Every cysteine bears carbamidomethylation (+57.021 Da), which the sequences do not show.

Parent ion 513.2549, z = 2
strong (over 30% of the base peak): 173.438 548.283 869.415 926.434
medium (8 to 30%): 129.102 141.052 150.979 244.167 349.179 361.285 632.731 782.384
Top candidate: VGSSFSTGQR
Chance of being right: 90%
Monoisotopic mass: 1024.4938 Da | Error: +1.4 ppm | Intensity explained: 47% | Cleavages seen: 4 of 9 | Organism: Mus musculus | Precursor neutral mass: 1024.495 Da
Peak identities:
548.283	y5
782.384	y7
869.415	y8
926.434	y9
129.102	a2

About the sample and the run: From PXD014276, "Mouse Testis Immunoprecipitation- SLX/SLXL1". Taxon: Mus musculus. Sample conditions: material: testis lysate; treatment: SLX/SLXL1 antibody immunoprecipitation. Protease: trypsin. Fragmentation was done with HCD.